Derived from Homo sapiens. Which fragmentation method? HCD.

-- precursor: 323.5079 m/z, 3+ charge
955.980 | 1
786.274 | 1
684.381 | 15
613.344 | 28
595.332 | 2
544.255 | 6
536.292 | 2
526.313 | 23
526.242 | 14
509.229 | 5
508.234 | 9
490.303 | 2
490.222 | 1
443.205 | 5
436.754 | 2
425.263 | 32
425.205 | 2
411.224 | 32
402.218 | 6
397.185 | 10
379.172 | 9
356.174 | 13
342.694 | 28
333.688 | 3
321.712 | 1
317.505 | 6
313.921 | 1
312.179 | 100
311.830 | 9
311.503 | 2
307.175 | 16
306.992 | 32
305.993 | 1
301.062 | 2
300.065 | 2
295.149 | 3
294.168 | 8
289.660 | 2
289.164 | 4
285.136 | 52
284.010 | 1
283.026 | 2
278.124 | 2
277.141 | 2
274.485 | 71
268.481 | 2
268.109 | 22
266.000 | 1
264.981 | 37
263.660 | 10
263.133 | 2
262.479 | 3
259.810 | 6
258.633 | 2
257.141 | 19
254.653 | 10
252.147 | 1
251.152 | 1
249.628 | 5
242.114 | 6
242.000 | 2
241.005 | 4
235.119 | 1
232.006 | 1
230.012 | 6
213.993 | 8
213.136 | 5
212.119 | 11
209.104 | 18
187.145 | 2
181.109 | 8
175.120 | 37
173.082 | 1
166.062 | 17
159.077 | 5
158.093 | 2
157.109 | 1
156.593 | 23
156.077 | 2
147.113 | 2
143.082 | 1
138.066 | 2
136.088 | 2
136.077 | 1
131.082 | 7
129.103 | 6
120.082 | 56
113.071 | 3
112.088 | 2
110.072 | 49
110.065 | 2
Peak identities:
110.07 imm(H)
112.09 imm(R-17)
120.08 imm(F)
131.08 internal-AS-28
156.59 y2(2+)
157.11 y1-18
158.09 y1-17
159.08 internal-AS
175.12 y1
181.11 internal-HA-28
209.10 internal-HA
213.14 y3(2+)
251.15 internal-LH
254.65 y4-18(2+)
257.14 a2
263.66 y4(2+)
274.49 y7(3+)
285.14 b2
294.17 y2-18
295.15 y2-17
307.18 y5(2+)
312.18 y2
317.51 parent-18(3+)
333.69 y6-18(2+)
342.69 y6(2+)
356.17 b3
397.19 internal-HAST
402.22 y7-18(2+)
411.22 y7(2+)
425.26 y3
443.21 b4
526.24 b5-18
526.31 y4
544.26 b5
595.33 y5-18
613.34 y5
684.38 y6
Call: FHASTLHR - near certain
Modifications: none | Calculated mass: 967.4988 Da | Organism: Homo sapiens | Measured neutral mass: 967.502 Da